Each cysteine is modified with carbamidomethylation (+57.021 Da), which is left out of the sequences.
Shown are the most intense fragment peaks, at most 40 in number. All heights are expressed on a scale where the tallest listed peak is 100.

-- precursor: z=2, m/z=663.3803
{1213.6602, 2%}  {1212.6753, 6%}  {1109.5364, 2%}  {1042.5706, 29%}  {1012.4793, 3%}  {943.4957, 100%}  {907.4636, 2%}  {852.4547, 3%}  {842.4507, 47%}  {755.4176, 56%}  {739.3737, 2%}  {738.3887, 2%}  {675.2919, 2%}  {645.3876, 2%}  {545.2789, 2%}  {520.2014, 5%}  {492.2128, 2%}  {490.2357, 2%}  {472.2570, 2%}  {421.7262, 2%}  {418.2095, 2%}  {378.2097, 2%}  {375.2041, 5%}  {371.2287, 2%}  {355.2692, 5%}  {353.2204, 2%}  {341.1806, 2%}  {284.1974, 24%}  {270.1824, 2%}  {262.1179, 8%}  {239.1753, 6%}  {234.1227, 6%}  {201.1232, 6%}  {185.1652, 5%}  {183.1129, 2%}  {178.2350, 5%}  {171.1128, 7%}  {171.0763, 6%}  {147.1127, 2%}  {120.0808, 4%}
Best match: IGLVTSPLNAQGR
Confidence in the match: 0.99
Lower-ranked matches: none in contention
Modified residues: none
Formula: C57H100N18O18
Mass error: -0.2 ppm
Share of listed intensity explained: 77%
Cleavages seen: 7 of 12
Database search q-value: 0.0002
Protein match: Histone-lysine N-methyltransferase 2C-like (LOC113500809, A0A7E5W9Z4)
Species: Trichoplusia ni
Stretches of unproven order: P7-L8, N9-R13
Peak identities: y5 (545.2789); y7 (755.4176); y7^2 (378.2097); y8 (842.4507); y8^2 (421.7262); y9 (943.4957); y9^2 (472.2570); y10 (1042.5706); y12 (1212.6753); b2 (171.1128); b3 (284.1974); y7-NH3 (738.3887); VT-H2O internal (183.1129); VT internal (201.1232); GLV internal (270.1824); GLVT internal (371.2287)

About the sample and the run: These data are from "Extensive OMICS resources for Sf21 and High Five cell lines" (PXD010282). Species listed for the study: Spodoptera frugiperda and Trichoplusia ni. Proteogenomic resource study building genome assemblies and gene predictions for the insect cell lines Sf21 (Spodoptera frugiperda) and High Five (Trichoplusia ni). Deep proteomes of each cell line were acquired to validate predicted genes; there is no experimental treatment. The proteins had been digested by trypsin. Processing: isotope clusters collapsed and converted to charge 1; other peaks left as measured.